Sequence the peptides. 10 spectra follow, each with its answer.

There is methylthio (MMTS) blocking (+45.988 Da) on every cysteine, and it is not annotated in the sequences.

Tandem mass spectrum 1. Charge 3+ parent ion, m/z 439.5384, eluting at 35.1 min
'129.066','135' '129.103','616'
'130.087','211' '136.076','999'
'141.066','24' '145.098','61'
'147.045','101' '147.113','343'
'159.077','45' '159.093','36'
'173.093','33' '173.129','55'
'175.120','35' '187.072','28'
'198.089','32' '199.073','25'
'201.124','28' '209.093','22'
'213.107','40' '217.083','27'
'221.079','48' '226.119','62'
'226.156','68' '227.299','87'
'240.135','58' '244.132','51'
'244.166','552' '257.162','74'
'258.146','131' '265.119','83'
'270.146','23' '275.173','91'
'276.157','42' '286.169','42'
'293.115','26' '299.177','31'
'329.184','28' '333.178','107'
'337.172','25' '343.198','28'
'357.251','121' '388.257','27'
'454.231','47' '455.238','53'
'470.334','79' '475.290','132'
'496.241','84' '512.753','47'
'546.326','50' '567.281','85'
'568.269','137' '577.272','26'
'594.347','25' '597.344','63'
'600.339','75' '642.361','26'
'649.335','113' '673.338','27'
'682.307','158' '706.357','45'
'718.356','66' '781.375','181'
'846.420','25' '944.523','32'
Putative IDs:
1) YEDKVDAYGEK: 99%
Marked peaks:
129.103	y1-18
130.087	y1-17
136.076	imm Y
147.113	y1
159.077	internal-DA-28
187.072	internal-DA
244.132	internal-DK
258.146	y2-18
265.119	a2
276.157	y2
293.115	b2
333.178	y3
343.198	internal-DKV
455.238	y8^2
496.241	y4
512.753	y9^2
567.281	y5
568.269	y10-18^2
577.272	y10^2
682.307	y6
781.375	y7

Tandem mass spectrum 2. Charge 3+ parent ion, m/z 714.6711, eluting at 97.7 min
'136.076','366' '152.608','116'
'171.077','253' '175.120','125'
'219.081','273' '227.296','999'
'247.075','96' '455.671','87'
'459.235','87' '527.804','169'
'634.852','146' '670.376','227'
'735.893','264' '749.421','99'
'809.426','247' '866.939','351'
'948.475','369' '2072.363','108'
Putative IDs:
1) DMYDFMAVDRPSTPLIDR: 90%
Marked peaks:
136.076	imm Y
175.120	y1
219.081	a2
247.075	b2
527.804	y9^2
634.852	y11^2
670.376	y12^2
735.893	y13^2
809.426	y14^2
866.939	y15^2
948.475	y16^2

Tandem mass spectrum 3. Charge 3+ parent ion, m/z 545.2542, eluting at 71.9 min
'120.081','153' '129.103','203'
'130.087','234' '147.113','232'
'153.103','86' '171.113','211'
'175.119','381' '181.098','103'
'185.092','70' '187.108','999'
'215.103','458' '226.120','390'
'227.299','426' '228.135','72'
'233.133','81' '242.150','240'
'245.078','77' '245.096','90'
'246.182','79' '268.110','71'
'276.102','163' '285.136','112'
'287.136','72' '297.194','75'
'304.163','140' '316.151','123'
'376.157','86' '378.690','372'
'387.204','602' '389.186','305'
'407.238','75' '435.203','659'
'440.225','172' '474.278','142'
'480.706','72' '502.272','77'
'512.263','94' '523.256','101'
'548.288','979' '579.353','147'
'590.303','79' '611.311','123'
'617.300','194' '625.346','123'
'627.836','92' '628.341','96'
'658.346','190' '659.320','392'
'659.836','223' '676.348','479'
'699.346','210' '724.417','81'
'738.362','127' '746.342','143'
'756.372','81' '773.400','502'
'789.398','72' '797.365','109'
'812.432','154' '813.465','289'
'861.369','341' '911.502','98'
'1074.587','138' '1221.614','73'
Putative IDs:
1) LGAM[Oxidation]LDEDPQLMER: 99%
Marked peaks:
153.103	b2-18
171.113	b2
175.119	y1
226.120	internal-PQ
242.150	b3
245.078	internal-DE
276.102	internal-GAM[Oxidation]
287.136	y2-17
304.163	y2
376.157	internal-M[Oxidation]LD
378.690	y6-17^2
387.204	y6^2
389.186	b4
435.203	y3
474.278	a5
502.272	b5
548.288	y4
617.300	b6
659.320	y5-17
676.348	y5
746.342	b7
756.372	y6-17
773.400	y6
797.365	b8-64
861.369	b8

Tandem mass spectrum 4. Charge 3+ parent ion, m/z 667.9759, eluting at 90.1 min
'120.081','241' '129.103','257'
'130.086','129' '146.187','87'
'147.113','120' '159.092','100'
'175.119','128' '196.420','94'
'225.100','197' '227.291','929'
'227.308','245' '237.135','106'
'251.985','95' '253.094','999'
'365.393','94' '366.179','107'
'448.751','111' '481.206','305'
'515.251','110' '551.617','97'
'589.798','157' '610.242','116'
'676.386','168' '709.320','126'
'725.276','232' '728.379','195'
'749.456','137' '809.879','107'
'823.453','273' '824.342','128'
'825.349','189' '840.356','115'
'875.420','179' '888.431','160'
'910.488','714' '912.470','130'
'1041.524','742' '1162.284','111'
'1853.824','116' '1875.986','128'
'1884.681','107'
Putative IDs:
1) DHLEDDVHMSFGSMLLR: 99%
Marked peaks:
120.081	imm F
175.119	y1
225.100	a2
237.135	internal-VH
253.094	b2
366.179	b3
481.206	b8^2
589.798	y10^2
610.242	b5
676.386	y6
725.276	b6
809.879	y14-18^2
823.453	y7
824.342	b7
875.420	y15^2
910.488	y8
1041.524	y9

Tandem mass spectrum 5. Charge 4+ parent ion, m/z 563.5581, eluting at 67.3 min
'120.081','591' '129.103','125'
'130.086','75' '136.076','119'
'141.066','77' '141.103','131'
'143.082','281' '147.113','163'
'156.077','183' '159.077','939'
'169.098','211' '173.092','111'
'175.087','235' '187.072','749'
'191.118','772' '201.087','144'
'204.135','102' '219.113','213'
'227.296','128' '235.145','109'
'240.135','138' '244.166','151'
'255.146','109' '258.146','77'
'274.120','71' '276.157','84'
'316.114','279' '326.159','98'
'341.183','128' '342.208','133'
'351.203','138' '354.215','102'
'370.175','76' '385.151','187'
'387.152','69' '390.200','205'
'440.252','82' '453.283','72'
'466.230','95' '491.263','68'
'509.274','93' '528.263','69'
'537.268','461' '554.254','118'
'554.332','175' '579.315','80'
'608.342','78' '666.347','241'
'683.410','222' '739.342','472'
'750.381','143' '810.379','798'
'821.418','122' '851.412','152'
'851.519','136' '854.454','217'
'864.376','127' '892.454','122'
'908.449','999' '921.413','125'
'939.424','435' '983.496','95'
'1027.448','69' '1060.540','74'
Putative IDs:
1) GPGGDVAPVAAPAPAATPAPTAAVPK: 90%
Marked peaks:
129.103	y1-18
130.086	y1-17
147.113	y1
244.166	y2
342.208	y7^2
554.254	b7
683.410	y7
750.381	b9
821.418	b10
892.454	b11
1060.540	b13

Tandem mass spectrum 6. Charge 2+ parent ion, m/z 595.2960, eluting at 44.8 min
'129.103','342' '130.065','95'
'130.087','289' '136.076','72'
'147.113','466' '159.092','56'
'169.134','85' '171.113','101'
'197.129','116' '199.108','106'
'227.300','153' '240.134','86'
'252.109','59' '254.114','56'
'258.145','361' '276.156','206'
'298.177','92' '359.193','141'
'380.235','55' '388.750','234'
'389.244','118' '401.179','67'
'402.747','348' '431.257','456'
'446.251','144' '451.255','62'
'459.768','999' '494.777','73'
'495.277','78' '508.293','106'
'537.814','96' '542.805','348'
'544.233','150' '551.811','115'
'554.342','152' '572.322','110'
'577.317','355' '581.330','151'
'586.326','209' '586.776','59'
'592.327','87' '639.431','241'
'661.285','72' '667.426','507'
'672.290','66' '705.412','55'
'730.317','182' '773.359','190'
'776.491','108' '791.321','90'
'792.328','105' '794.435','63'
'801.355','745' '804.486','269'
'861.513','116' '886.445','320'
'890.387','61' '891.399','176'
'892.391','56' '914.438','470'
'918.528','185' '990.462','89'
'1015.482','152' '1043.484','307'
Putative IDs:
1) REEEWALEK: 99%
Marked peaks:
129.103	y1-18
130.087	y1-17
147.113	y1
159.092	imm W
258.145	y2-18
276.156	y2
389.244	y3
401.179	b6^2
544.233	b4
730.317	b5
773.359	a6
801.355	b6
886.445	a7
914.438	b7
1015.482	y8-18
1043.484	b8

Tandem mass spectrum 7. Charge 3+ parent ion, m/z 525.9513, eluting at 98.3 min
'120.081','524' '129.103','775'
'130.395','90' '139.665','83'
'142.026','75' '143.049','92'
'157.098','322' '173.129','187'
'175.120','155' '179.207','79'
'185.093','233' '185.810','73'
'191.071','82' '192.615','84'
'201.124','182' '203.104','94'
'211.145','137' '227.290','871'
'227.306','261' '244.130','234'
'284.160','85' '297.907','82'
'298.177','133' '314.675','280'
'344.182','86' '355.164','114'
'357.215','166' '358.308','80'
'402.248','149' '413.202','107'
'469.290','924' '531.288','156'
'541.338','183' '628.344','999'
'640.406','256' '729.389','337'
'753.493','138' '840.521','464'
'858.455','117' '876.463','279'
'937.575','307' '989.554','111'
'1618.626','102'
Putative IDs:
1) GVSLTELFTPEQVR: 99%
Marked peaks:
120.081	imm F
129.103	a2
157.098	b2
173.129	internal-SL-28
175.120	y1
201.124	internal-SL
244.130	b3
314.675	y5^2
344.182	internal-LTE
355.164	internal-PEQ
357.215	b4
402.248	y3
531.288	y4
628.344	y5
729.389	y6
858.455	y7-18
876.463	y7
989.554	y8

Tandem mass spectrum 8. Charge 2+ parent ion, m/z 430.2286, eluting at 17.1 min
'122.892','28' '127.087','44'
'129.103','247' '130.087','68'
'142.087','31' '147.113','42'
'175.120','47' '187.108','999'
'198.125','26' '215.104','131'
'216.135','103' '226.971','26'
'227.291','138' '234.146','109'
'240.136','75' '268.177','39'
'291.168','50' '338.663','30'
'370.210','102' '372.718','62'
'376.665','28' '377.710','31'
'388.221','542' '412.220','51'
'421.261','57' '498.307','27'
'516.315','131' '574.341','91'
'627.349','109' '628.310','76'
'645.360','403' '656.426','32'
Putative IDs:
1) DVEKPGSK: 99%
Marked peaks:
129.103	y1-18
130.087	y1-17
147.113	y1
187.108	a2
215.104	b2
216.135	y2-18
234.146	y2
291.168	y3
370.210	y4-18
372.718	y7^2
388.221	y4
412.220	internal-EKPG
498.307	y5-18
516.315	y5
627.349	y6-18
645.360	y6

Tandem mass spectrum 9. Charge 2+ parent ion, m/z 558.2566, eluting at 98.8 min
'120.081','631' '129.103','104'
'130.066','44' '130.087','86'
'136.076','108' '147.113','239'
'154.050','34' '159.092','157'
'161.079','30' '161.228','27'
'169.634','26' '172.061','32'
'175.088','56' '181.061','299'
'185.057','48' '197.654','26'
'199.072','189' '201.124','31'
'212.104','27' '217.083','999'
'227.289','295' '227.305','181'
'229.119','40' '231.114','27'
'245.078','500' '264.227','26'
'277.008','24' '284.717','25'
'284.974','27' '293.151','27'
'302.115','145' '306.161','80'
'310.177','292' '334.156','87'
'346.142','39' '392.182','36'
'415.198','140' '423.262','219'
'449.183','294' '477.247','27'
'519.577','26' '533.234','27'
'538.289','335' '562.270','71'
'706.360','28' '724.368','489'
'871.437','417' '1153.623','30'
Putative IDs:
1) DEFWDLYK: 99%
Marked peaks:
120.081	imm F
129.103	y1-18
130.087	y1-17
136.076	imm Y
147.113	y1
159.092	imm W
201.124	internal-DL-28
217.083	a2
229.119	internal-DL
245.078	b2
293.151	y2-17
302.115	internal-WD
306.161	internal-FW-28
310.177	y2
334.156	internal-FW
392.182	internal-DLY
415.198	internal-WDL
423.262	y3
449.183	internal-FWD
538.289	y4
562.270	internal-FWDL
706.360	y5-18
724.368	y5
871.437	y6

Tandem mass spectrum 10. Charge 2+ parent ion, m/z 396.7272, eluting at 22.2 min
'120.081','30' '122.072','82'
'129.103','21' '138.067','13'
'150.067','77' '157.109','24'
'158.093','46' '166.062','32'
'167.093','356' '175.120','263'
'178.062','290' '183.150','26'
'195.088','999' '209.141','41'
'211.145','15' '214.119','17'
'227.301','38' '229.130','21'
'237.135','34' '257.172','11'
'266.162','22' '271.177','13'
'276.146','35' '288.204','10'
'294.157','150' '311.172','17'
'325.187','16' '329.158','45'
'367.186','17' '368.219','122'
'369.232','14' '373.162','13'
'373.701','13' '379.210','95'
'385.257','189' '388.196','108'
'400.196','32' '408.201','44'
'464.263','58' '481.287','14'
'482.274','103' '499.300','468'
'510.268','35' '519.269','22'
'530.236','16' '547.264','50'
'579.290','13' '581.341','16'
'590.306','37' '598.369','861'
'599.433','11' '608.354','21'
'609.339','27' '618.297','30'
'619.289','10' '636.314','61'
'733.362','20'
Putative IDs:
1) GHVNPIR: 99%
Marked peaks:
157.109	y1-18
158.093	y1-17
167.093	a2
175.120	y1
183.150	internal-PI-28
195.088	b2
209.141	internal-HV-28
211.145	internal-PI
214.119	internal-VN
237.135	internal-HV
266.162	a3
271.177	y2-17
276.146	b3-18
288.204	y2
294.157	b3
311.172	internal-VNP
325.187	internal-NPI
368.219	y6^2
385.257	y3
408.201	b4
481.287	y4-18
482.274	y4-17
499.300	y4
581.341	y5-17
598.369	y5

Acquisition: Species: Arabidopsis thaliana. Experimental condition: strain: Col-0; material: seedlings, 7-day-old; extract: streptavidin pull-down of biotinylated proteins, on-bead trypsin digest. Digestion was done with trypsin. Precursors were fragmented using HCD; instrument: Orbitrap Exploris 480.